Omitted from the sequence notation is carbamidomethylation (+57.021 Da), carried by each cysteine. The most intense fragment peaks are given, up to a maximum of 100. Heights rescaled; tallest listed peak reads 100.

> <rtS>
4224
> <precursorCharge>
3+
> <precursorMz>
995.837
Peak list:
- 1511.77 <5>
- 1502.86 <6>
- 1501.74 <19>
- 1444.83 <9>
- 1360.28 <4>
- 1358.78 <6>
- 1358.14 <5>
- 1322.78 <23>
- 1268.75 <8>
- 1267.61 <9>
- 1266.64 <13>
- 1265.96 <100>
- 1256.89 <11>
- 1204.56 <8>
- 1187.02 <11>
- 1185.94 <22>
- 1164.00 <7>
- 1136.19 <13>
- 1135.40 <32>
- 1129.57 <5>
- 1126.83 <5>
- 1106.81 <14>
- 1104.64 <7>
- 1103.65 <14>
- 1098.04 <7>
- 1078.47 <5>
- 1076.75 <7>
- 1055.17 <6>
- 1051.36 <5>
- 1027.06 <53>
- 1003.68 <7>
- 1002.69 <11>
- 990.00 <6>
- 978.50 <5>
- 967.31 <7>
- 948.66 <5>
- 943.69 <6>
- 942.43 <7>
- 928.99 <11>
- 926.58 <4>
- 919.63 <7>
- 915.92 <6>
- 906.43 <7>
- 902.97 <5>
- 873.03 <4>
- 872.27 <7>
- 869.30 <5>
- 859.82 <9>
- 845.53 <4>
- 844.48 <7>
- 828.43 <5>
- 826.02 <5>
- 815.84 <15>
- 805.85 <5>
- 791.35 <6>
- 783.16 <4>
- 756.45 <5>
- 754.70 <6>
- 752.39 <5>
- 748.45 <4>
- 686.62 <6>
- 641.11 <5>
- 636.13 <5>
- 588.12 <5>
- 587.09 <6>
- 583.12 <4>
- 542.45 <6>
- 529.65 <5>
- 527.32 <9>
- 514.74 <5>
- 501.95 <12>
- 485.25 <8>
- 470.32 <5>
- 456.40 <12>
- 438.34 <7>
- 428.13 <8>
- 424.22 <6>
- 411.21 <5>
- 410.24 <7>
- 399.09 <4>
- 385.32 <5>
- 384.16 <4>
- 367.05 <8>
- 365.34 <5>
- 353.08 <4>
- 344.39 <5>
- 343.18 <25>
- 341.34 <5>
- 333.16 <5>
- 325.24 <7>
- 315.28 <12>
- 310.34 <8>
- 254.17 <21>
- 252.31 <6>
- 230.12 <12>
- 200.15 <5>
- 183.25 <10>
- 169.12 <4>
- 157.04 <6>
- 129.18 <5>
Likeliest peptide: LSAALCTGCPVILKGPEDTPASCAELVR (99%)
PTMs: only the fixed ones | Elemental formula: C126H213N35O42S3 | Bonds covered: 12 of 27 | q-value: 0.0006 | Stretches of unproven order: L1-A4, C9-I12, P16-D18, P20-A21, S22-R28
Annotation:
  1002.69 y9
  501.95 y9 2+
  1103.65 y10 +T
  1444.83 y13 +PED
  1501.74 y14 +G
  815.84 y15 2+ +K
  872.27 y16 2+ +L
  1106.81 y20 2+
  1135.40 y21 2+ +G
  1185.94 y22 2+ +T
  1265.96 y23 2+ +C
  343.18 b4
  456.40 b5 +L
  1076.75 b21 2+
  1256.89 y23-H2O 2+
  183.25 b2-H2O
  254.17 b3-H2O
  325.24 b4-H2O
  438.34 b5-H2O
  756.45 b8-H2O
  315.28 a4
  1003.68 y9 M+1
  1104.64 y10 M+1
  1502.86 y14 M+1

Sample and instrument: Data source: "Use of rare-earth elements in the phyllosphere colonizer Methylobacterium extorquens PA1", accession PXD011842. The sample was prepared from Methylorubrum extorquens PA1. Sample details: strain: PA1; material: bacterial cells. The digesting enzyme was trypsin. For these measurements the instrument was Orbitrap Fusion and fragmentation was done by HCD. MS2 resolution: low (0.5 m/z tolerance).